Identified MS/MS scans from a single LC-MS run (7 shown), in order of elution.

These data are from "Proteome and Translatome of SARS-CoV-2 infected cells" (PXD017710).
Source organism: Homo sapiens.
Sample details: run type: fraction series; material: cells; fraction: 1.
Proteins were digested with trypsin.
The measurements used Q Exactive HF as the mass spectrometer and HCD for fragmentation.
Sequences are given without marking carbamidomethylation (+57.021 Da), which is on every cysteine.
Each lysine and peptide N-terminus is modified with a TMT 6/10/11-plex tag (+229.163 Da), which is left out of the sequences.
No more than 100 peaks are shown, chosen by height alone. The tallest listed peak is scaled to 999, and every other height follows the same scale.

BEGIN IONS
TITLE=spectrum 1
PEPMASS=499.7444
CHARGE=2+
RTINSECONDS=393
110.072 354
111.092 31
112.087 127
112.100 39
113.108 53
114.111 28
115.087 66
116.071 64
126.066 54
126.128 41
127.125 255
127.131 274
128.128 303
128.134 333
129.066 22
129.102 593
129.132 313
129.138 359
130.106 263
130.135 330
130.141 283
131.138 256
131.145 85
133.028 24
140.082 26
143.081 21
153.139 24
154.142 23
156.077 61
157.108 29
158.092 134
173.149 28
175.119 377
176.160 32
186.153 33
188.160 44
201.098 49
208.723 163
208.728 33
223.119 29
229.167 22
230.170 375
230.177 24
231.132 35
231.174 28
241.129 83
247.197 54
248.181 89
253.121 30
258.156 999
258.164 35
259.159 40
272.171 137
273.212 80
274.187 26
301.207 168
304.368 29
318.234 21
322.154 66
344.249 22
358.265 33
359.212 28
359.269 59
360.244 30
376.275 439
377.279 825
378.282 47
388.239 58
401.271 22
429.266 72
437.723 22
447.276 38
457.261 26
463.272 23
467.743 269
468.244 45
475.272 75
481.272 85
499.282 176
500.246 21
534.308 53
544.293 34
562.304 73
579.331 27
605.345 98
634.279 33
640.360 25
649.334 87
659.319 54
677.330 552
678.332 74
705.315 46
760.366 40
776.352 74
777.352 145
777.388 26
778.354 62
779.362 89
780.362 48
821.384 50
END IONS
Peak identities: 175.119 -> y1 +R, 322.154 -> y2 +M(+15.99), 301.207 -> b1 +A, 388.239 -> b2 +S, 475.272 -> b3 +S, 562.304 -> b4 +S, 677.330 -> b5 +D, 157.108 -> y1-H2O, 158.092 -> y1-NH3, 258.156 -> y2-CH4SO, 634.279 -> y6-CH4SO, 457.261 -> b3-H2O, 544.293 -> b4-H2O, 659.319 -> b5-H2O, 760.366 -> b6-CH4SO, 273.212 -> a1, 360.244 -> a2, 447.276 -> a3, 534.308 -> a4, 649.334 -> a5, 467.743 -> parent-CH4SO++, 112.087 -> Imm-R-NH3, 230.170 -> whole tag, 126.128 -> reporter ion, 127.125 -> reporter ion, 127.131 -> reporter ion, 128.128 -> reporter ion, 128.134 -> reporter ion, 129.132 -> reporter ion, 129.138 -> reporter ion, 130.135 -> reporter ion, 130.141 -> reporter ion, 131.138 -> reporter ion, 131.145 -> reporter ion, 231.174 -> whole tag isotope, 259.159 -> y2-CH4SO isotope, 468.244 -> parent-CH4SO++ isotope, 678.332 -> b5 isotope
Putative IDs:
- ASSSDM(+15.99)R (confidence 0.99)
Calculated monoisotopic mass: 997.4701 Da | Precursor mass error: +4.1 ppm | Share of listed intensity explained: 56% | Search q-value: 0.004 | Taxon: Homo sapiens | Measured neutral mass: 997.474 Da

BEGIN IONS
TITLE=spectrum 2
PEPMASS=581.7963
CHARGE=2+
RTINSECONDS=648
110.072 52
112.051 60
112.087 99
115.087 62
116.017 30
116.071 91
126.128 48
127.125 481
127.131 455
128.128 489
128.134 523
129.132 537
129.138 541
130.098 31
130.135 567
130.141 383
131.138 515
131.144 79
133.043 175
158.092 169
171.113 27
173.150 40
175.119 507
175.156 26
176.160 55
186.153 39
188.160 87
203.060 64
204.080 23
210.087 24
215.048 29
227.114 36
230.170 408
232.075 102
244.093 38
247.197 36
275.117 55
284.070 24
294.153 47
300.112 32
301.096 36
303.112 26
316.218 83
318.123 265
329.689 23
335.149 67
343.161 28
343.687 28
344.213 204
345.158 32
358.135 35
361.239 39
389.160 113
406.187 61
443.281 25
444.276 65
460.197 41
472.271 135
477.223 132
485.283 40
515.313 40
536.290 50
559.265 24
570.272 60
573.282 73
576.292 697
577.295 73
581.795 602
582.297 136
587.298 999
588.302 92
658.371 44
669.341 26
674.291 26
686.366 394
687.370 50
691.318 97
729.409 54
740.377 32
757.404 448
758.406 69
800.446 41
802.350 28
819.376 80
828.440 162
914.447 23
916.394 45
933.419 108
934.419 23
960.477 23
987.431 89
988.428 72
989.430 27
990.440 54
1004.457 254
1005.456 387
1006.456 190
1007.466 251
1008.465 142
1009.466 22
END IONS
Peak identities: 175.119 -> y1 +R, 335.149 -> y2 +C, 406.187 -> y3 +A, 477.223 -> y4 +A, 576.292 -> y5 +V, 691.318 -> y6 +D, 819.376 -> y7 +Q, 344.213 -> b1 +N, 472.271 -> b2 +Q, 587.298 -> b3 +D, 686.366 -> b4 +V, 757.404 -> b5 +A, 828.440 -> b6 +A, 158.092 -> y1-NH3, 318.123 -> y2-NH3, 389.160 -> y3-NH3, 460.197 -> y4-NH3, 559.265 -> y5-NH3, 674.291 -> y6-NH3, 802.350 -> y7-NH3, 570.272 -> b3-NH3, 669.341 -> b4-NH3, 740.377 -> b5-NH3, 316.218 -> a1, 444.276 -> a2, 658.371 -> a4, 729.409 -> a5, 800.446 -> a6, 573.282 -> parent-NH3++, 581.795 -> parent++, 171.113 -> internal VA, 204.080 -> internal AC-CO, 232.075 -> internal AC, 244.093 -> internal QD, 303.112 -> internal AAC, 343.161 -> internal QDV, 112.087 -> Imm-R-NH3, 133.043 -> Imm-C(cam), 230.170 -> whole tag, 126.128 -> reporter ion, 127.125 -> reporter ion, 127.131 -> reporter ion, 128.128 -> reporter ion, 128.134 -> reporter ion, 129.132 -> reporter ion, 129.138 -> reporter ion, 130.135 -> reporter ion, 130.141 -> reporter ion, 131.138 -> reporter ion, 131.144 -> reporter ion, 577.295 -> y5 isotope, 582.297 -> parent++ isotope, 588.302 -> b3 isotope, 687.370 -> b4 isotope, 758.406 -> b5 isotope
Putative IDs:
- NQDVAACR (confidence 0.99)
Calculated monoisotopic mass: 1161.5763 Da | Precursor mass error: +1.5 ppm | Share of listed intensity explained: 80% | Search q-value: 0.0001 | Taxon: Homo sapiens | Measured neutral mass: 1161.578 Da

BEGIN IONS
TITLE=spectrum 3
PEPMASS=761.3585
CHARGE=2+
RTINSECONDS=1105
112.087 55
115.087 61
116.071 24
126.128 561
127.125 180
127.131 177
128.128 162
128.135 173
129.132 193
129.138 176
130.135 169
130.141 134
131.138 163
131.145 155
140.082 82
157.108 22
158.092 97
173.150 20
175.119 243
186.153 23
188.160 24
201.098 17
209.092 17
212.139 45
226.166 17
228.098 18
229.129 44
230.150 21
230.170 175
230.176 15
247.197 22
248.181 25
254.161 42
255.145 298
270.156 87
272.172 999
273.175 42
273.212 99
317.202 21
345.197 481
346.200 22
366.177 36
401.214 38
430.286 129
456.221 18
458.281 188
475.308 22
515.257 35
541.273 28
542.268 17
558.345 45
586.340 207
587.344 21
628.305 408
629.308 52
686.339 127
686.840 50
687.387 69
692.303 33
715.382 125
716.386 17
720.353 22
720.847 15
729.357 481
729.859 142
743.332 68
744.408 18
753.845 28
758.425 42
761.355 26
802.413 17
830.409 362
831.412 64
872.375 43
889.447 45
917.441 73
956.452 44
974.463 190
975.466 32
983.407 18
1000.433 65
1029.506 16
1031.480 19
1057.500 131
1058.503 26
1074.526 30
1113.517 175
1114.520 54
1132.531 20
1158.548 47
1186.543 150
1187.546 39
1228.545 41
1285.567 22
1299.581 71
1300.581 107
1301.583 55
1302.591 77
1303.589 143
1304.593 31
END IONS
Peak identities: 175.119 -> y1 +R, 272.172 -> y2 +P, 401.214 -> y3 +E, 692.303 -> y6 +SGM(+15.99), 345.197 -> b1 +D, 458.281 -> b2 +I, 586.340 -> b3 +Q, 715.382 -> b4 +E, 830.409 -> b5 +D, 917.441 -> b6 +S, 974.463 -> b7 +G, 157.108 -> y1-H2O, 158.092 -> y1-NH3, 254.161 -> y2-H2O, 255.145 -> y2-NH3, 541.273 -> y5-CH4SO, 628.305 -> y6-CH4SO, 743.332 -> y7-CH4SO, 872.375 -> y8-CH4SO, 1000.433 -> y9-CH4SO, 1113.517 -> y10-CH4SO, 956.452 -> b7-H2O, 1057.500 -> b8-CH4SO, 1186.543 -> b9-CH4SO, 317.202 -> a1, 430.286 -> a2, 558.345 -> a3, 687.387 -> a4, 802.413 -> a5, 889.447 -> a6, 729.357 -> parent-CH4SO++, 761.355 -> parent++, 112.087 -> Imm-R-NH3, 230.170 -> whole tag, 126.128 -> reporter ion, 127.125 -> reporter ion, 127.131 -> reporter ion, 128.128 -> reporter ion, 128.135 -> reporter ion, 129.132 -> reporter ion, 129.138 -> reporter ion, 130.135 -> reporter ion, 130.141 -> reporter ion, 131.138 -> reporter ion, 131.145 -> reporter ion, 273.175 -> y2 isotope, 346.200 -> b1 isotope, 587.344 -> b3 isotope, 629.308 -> y6-CH4SO isotope, 716.386 -> b4 isotope, 729.859 -> parent-CH4SO++ isotope, 831.412 -> b5 isotope, 975.466 -> b7 isotope, 1058.503 -> b8-CH4SO isotope, 1114.520 -> y10-CH4SO isotope, 1187.546 -> b9-CH4SO isotope
Putative IDs:
- DIQEDSGM(+15.99)EPR (confidence 0.99)
Calculated monoisotopic mass: 1520.6980 Da | Precursor mass error: +2.9 ppm | Share of listed intensity explained: 82% | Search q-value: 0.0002 | Taxon: Homo sapiens | Measured neutral mass: 1520.702 Da

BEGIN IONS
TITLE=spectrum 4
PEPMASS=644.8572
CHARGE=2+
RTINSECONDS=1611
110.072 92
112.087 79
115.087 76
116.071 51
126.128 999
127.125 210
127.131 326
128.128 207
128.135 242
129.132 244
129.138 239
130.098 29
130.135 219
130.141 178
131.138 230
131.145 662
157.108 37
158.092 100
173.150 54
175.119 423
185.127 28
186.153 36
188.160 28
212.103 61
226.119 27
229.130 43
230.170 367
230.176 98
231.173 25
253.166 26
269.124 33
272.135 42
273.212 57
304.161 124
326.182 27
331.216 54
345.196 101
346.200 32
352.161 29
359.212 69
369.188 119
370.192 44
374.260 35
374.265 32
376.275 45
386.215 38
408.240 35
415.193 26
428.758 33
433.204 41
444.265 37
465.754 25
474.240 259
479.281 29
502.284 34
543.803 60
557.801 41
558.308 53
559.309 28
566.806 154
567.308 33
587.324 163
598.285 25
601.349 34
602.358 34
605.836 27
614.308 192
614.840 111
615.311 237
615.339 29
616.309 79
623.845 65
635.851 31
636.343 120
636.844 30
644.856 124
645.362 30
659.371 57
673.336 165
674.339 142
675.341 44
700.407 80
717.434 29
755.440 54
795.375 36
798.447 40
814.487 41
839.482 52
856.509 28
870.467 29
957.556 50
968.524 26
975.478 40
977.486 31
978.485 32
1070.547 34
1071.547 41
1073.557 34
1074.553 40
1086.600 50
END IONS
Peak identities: 175.119 -> y1 +R, 304.161 -> y2 +E, 433.204 -> y3 +E, 408.240 -> y6++ +LIR, 465.754 -> y7++ +D, 359.212 -> b1 +E, 474.240 -> b2 +D, 587.324 -> b3 +L, 700.407 -> b4 +I, 856.509 -> b5 +R, 428.758 -> b5++, 557.801 -> b7++ +EE, 157.108 -> y1-H2O, 158.092 -> y1-NH3, 415.193 -> y3-H2O, 798.447 -> y6-NH3, 839.482 -> b5-NH3, 968.524 -> b6-NH3, 331.216 -> a1, 635.851 -> parent-H2O++, 636.343 -> parent-NH3++, 644.856 -> parent++, 112.087 -> Imm-R-NH3, 230.170 -> whole tag, 126.128 -> reporter ion, 127.125 -> reporter ion, 127.131 -> reporter ion, 128.128 -> reporter ion, 128.135 -> reporter ion, 129.132 -> reporter ion, 129.138 -> reporter ion, 130.135 -> reporter ion, 130.141 -> reporter ion, 131.138 -> reporter ion, 131.145 -> reporter ion, 231.173 -> whole tag isotope, 636.844 -> parent-NH3++ isotope, 645.362 -> parent++ isotope
Putative IDs:
- EDLIREER (confidence 0.99)
Calculated monoisotopic mass: 1287.6986 Da | Precursor mass error: +1.0 ppm | Share of listed intensity explained: 64% | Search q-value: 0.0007 | Taxon: Homo sapiens | Measured neutral mass: 1287.700 Da
Probably co-isolated: DVNDPMPNR (2+, m/z 643.82): 386.215 -> y3, 444.265 -> b2, 558.308 -> b3, 614.308 -> y5, 673.336 -> b4

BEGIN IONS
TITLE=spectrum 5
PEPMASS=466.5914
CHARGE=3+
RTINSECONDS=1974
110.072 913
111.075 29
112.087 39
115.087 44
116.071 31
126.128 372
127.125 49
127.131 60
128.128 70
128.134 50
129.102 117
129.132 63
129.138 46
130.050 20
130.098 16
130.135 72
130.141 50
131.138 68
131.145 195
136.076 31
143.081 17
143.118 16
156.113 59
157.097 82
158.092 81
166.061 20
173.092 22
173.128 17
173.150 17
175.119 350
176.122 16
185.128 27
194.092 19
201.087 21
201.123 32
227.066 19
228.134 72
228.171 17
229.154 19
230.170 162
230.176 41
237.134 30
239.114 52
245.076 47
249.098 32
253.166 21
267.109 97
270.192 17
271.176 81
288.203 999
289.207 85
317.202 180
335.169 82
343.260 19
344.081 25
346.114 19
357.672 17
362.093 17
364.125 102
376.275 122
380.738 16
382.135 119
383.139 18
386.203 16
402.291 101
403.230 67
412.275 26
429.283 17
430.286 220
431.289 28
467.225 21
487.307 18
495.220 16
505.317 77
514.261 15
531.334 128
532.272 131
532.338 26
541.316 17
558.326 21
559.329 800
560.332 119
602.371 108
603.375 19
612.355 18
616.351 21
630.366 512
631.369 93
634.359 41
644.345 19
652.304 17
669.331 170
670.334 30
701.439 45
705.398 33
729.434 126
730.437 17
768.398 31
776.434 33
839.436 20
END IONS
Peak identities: 175.119 -> y1 +R, 288.203 -> y2 +I, 403.230 -> y3 +D, 532.272 -> y4 +E, 669.331 -> y5 +H, 335.169 -> y5++, 768.398 -> y6 +V, 839.436 -> y7 +A, 317.202 -> b1 +S, 430.286 -> b2 +I, 559.329 -> b3 +E, 630.366 -> b4 +A, 729.434 -> b5 +V, 158.092 -> y1-NH3, 270.192 -> y2-H2O, 271.176 -> y2-NH3, 386.203 -> y3-NH3, 514.261 -> y4-H2O, 652.304 -> y5-NH3, 412.275 -> b2-H2O, 541.316 -> b3-H2O, 612.355 -> b4-H2O, 402.291 -> a2, 531.334 -> a3, 602.371 -> a4, 701.439 -> a5, 173.092 -> internal EA-CO, 201.087 -> internal EA, 227.066 -> internal ED-H2O, 237.134 -> internal VH, 239.114 -> internal HE-CO, 245.076 -> internal ED, 249.098 -> internal HE-H2O, 267.109 -> internal HE, 364.125 -> internal HED-H2O, 382.135 -> internal HED, 495.220 -> internal HEDI, 110.072 -> Imm-H, 112.087 -> Imm-R-NH3, 230.170 -> whole tag, 126.128 -> reporter ion, 127.125 -> reporter ion, 127.131 -> reporter ion, 128.128 -> reporter ion, 128.134 -> reporter ion, 129.132 -> reporter ion, 129.138 -> reporter ion, 130.135 -> reporter ion, 130.141 -> reporter ion, 131.138 -> reporter ion, 131.145 -> reporter ion, 111.075 -> Imm-H isotope, 176.122 -> y1 isotope, 289.207 -> y2 isotope, 383.139 -> internal HED isotope, 431.289 -> b2 isotope, 532.338 -> a3 isotope, 560.332 -> b3 isotope, 603.375 -> a4 isotope, 631.369 -> b4 isotope, 670.334 -> y5 isotope, 730.437 -> b5 isotope
Putative IDs:
- SIEAVHEDIR (confidence 0.99)
Calculated monoisotopic mass: 1396.7513 Da | Precursor mass error: +0.7 ppm | Share of listed intensity explained: 86% | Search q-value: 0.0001 | Taxon: Homo sapiens | Measured neutral mass: 1396.752 Da

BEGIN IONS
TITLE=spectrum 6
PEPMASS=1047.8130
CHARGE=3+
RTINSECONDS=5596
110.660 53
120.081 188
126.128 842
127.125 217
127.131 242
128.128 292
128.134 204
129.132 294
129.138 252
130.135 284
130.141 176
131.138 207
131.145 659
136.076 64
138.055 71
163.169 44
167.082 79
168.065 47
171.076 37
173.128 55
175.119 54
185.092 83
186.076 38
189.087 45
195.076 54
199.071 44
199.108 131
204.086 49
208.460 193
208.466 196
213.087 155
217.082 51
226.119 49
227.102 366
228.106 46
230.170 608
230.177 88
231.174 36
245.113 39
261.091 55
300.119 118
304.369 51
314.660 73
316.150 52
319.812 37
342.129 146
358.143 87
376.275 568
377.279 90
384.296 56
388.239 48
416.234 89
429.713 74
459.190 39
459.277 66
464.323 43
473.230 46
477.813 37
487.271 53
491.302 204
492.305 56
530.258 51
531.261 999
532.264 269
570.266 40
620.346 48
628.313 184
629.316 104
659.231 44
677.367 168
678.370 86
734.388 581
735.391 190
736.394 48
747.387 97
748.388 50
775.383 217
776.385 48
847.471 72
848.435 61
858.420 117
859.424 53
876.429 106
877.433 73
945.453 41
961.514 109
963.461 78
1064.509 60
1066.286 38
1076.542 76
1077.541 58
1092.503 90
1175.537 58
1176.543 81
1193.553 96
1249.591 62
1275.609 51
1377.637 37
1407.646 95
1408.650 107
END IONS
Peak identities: 376.275 -> y1 +K, 491.302 -> y2 +D, 620.346 -> y3 +E, 677.367 -> y4 +G, 734.388 -> y5 +G, 847.471 -> y6 +L, 961.514 -> y7 +N, 1076.542 -> y8 +D, 1377.637 -> y11 +EGD, 416.234 -> b2 +GE, 531.261 -> b3 +D, 628.313 -> b4 +P, 775.383 -> b5 +F, 876.429 -> b6 +T, 963.461 -> b7 +S, 1092.503 -> b8 +E, 1193.553 -> b9 +T, 1407.646 -> b11 +VD, 530.258 -> y8-NH3++, 858.420 -> b6-H2O, 945.453 -> b7-H2O, 1175.537 -> b9-H2O, 388.239 -> a2, 747.387 -> a5, 848.435 -> a6, 1064.509 -> a8, 171.076 -> internal TS-H2O, 185.092 -> internal DP-CO, 189.087 -> internal TS, 199.071 -> internal SE-H2O, 199.108 -> internal PE-CO, 213.087 -> internal DP, 217.082 -> internal SE, 227.102 -> internal PE, 261.091 -> internal EM, 316.150 -> internal TVD, 342.129 -> internal EDP, 358.143 -> internal PEM, 659.231 -> internal PEMEGD, 120.081 -> Imm-F, 230.170 -> whole tag, 126.128 -> reporter ion, 127.125 -> reporter ion, 127.131 -> reporter ion, 128.128 -> reporter ion, 128.134 -> reporter ion, 129.132 -> reporter ion, 129.138 -> reporter ion, 130.135 -> reporter ion, 130.141 -> reporter ion, 131.138 -> reporter ion, 131.145 -> reporter ion, 228.106 -> internal PE isotope, 231.174 -> whole tag isotope, 377.279 -> y1 isotope, 492.305 -> y2 isotope, 532.264 -> b3 isotope, 629.316 -> b4 isotope, 678.370 -> y4 isotope, 735.391 -> y5 isotope, 736.394 -> y5 2nd isotope, 748.388 -> a5 isotope, 776.385 -> b5 isotope, 859.424 -> b6-H2O isotope, 877.433 -> b6 isotope, 1077.541 -> y8 isotope, 1176.543 -> b9-H2O isotope, 1408.650 -> b11 isotope
Putative IDs:
- GEDPFTSETVDPEMEGDDNLGGEDK (confidence 0.99)
Calculated monoisotopic mass: 3140.4021 Da | Precursor mass error: +4.8 ppm | Share of listed intensity explained: 85% | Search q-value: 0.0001 | Taxon: Homo sapiens | Measured neutral mass: 3140.417 Da

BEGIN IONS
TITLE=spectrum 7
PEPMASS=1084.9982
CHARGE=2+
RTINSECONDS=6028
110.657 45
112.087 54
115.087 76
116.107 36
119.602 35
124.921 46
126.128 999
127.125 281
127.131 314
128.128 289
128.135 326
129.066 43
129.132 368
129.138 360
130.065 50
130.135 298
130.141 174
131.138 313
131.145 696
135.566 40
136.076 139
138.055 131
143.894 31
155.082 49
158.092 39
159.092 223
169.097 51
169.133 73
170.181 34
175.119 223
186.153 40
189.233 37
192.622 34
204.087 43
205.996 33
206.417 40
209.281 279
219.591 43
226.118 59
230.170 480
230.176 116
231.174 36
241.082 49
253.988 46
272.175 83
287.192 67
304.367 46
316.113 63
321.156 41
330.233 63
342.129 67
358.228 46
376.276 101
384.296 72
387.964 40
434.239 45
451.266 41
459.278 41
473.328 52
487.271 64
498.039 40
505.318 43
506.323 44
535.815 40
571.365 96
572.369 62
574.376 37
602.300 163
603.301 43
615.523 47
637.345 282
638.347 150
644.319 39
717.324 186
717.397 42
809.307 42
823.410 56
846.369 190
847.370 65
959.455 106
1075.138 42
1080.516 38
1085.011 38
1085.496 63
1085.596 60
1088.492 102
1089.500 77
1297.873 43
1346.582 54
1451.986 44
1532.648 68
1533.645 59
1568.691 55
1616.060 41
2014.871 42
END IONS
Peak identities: 175.119 -> y1 +R, 451.266 -> y3 +IY, 637.345 -> y4 +W, 823.410 -> y6 +AD, 287.192 -> b1 +G, 358.228 -> b2 +A, 487.271 -> b3 +E, 602.300 -> b4 +D, 717.324 -> b5 +D, 846.369 -> b6 +E, 959.455 -> b7 +L, 1088.492 -> b8 +E, 1346.582 -> b10 +EE, 1532.648 -> b12 +AD, 158.092 -> y1-NH3, 321.156 -> y2-NH3, 434.239 -> y3-NH3, 330.233 -> a2, 459.278 -> a3, 316.113 -> internal AED, 112.087 -> Imm-R-NH3, 136.076 -> Imm-Y, 159.092 -> Imm-W, 230.170 -> whole tag, 126.128 -> reporter ion, 127.125 -> reporter ion, 127.131 -> reporter ion, 128.128 -> reporter ion, 128.135 -> reporter ion, 129.132 -> reporter ion, 129.138 -> reporter ion, 130.135 -> reporter ion, 130.141 -> reporter ion, 131.138 -> reporter ion, 131.145 -> reporter ion, 231.174 -> whole tag isotope, 603.301 -> b4 isotope, 638.347 -> y4 isotope, 847.370 -> b6 isotope, 1089.500 -> b8 isotope, 1533.645 -> b12 isotope
Putative IDs:
- GAEDDELEEEADWIYR (confidence 0.99)
Calculated monoisotopic mass: 2167.9749 Da | Precursor mass error: +3.2 ppm | Share of listed intensity explained: 72% | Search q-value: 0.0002 | Taxon: Homo sapiens | Measured neutral mass: 2167.982 Da